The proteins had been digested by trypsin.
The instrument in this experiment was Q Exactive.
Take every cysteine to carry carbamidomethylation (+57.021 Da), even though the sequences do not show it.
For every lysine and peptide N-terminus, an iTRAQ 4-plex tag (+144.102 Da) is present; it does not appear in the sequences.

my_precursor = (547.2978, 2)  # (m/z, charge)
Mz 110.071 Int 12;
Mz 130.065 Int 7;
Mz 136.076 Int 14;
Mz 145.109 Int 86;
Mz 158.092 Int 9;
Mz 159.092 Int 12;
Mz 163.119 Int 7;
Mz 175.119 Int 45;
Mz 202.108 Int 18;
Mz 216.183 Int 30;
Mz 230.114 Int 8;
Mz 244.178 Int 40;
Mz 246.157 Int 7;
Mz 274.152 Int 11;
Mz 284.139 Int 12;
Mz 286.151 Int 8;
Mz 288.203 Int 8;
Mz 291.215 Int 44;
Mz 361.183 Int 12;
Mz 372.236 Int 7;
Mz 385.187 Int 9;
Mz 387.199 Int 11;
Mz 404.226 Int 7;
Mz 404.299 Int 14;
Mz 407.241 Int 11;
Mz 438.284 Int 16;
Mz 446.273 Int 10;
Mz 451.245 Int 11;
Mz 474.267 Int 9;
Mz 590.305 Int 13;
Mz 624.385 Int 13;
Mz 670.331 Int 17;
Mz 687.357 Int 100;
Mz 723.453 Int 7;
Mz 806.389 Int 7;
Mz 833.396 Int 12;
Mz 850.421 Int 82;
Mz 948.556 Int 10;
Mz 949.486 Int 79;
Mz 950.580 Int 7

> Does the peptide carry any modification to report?
None to report.

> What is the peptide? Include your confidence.
VYPWTQR
Est. probability: 99%
Next best: n/a

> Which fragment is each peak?
136.076,imm(Y)
145.109,whole tag
158.092,y1-NH3
159.092,imm(W)
175.119,y1
216.183,a1
230.114,internal TQ
244.178,b1
284.139,internal PW
286.151,y2-NH3
385.187,internal PWT
387.199,y3-NH3
404.226,y3
407.241,b2
590.305,y4
670.331,y5-NH3
687.357,y5
833.396,y6-NH3
850.421,y6

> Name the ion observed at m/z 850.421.
It is y6 at m/z 850.421: the last 6 residues (YPWTQR), charge 1+.

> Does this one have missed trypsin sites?
Zero.